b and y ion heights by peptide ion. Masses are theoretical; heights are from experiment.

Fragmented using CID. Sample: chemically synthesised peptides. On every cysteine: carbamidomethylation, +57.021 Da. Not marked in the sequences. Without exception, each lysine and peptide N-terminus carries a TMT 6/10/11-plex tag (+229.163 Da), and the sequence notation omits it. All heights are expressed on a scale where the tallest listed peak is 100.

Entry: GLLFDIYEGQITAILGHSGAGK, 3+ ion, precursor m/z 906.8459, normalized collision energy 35
287.192  2 = b1
324.698  2 = y5^2
376.276  27 = y1
393.227  12 = y6^2
400.276  11 = b2
421.738  9 = y7^2
433.297  15 = y2
478.280  15 = y8^2
504.334  11 = y3
513.360  18 = b3
534.822  11 = y9^2
561.356  43 = y4
570.340  5 = y10^2
620.864  12 = y11^2
648.388  56 = y5
660.428  15 = b4
677.406  7 = y12^2
741.435  8 = y13^2
769.946  17 = y14^2
775.455  41 = b5
785.447  50 = y6
834.468  12 = y15^2
842.468  100 = y7
888.539  78 = b6
915.999  5 = y16^2
955.552  41 = y8
972.541  21 = y17^2
1030.055  8 = y18^2
1036.075  15 = b17^2
1051.603  29 = b7
1068.636  19 = y9
1079.591  29 = b18^2
1103.589  10 = y19^2
1108.102  11 = b19^2
1139.673  12 = y10
1143.620  19 = b20^2
1160.131  9 = y20^2
1172.131  12 = b21^2
1180.645  26 = b8
1216.673  7 = y21^2
1237.667  14 = b9
1240.721  14 = y11
1353.805  5 = y12
1365.725  21 = b10
1478.809  10 = b11
1579.857  2 = b12
1650.894  5 = b13
1763.978  4 = b14
1877.062  5 = b15

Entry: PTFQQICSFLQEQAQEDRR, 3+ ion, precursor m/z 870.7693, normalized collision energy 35
331.220  43 = y2
387.696  5 = y6^2
428.271  20 = b2
446.247  5 = y3
451.726  10 = y7^2
516.247  3 = y8^2
575.290  23 = y4
580.276  7 = y9^2
636.818  10 = y10^2
703.348  30 = y5
710.352  5 = y11^2
753.868  7 = y12^2
774.385  8 = y6
831.456  84 = b5
833.884  18 = y13^2
890.426  8 = y14^2
902.444  3 = y7
944.540  49 = b6
954.455  21 = y15^2
1018.484  16 = y16^2
1031.486  3 = y8
1092.019  8 = y17^2
1104.571  23 = b7
1142.542  33 = y18^2
1159.545  8 = y9
1191.603  100 = b8
1218.594  51 = b18^2
1272.629  2 = y10
1338.671  21 = b9
1451.755  21 = b10
1579.814  13 = b11
1708.857  8 = b12
1836.915  2 = b13